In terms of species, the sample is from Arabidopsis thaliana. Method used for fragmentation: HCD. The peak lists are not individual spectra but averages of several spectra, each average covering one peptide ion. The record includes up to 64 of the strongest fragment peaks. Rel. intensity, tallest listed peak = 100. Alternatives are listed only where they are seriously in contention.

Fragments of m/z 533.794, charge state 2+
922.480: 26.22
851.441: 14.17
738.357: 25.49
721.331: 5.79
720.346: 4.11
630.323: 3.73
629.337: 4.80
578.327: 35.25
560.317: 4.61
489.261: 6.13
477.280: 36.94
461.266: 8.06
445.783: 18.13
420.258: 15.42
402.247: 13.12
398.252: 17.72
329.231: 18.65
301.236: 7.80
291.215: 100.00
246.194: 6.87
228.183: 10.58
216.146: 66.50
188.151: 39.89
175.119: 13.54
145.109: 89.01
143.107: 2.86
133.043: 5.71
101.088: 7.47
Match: (+144.10)-ALC(+57.02)TGEK(+144.10)
ID confidence: 99%
Chemical formula: C39[13C]6H79N11[15N]2O14S; Calculated monoisotopic mass: 1065.5732 Da; Matched intensity: 82%; Order taken from the database: none
Peak annotations:
922.480: 26.22 [?]
851.441: 14.17 [y_6]
738.357: 25.49 [y_5]
721.331: 5.79 [y_5-NH3]
720.346: 4.11 [y_5-H2O]
630.323: 3.73 [?]
629.337: 4.80 [?]
578.327: 35.25 [y_4]
560.317: 4.61 [y_4-H2O]
489.261: 6.13 [b_3]
477.280: 36.94 [y_3]
461.266: 8.06 [a_3]
445.783: 18.13 [?]
420.258: 15.42 [y_2]
402.247: 13.12 [y_2-H2O]
398.252: 17.72 [?]
329.231: 18.65 [b_2]
301.236: 7.80 [a_2]
291.215: 100.00 [y_1]
246.194: 6.87 [?]
228.183: 10.58 [?]
216.146: 66.50 [b_1]
188.151: 39.89 [a_1]
175.119: 13.54 [?]
145.109: 89.01 [whole tag]
143.107: 2.86 [?]
133.043: 5.71 [C(cam) immonium]
101.088: 7.47 [?]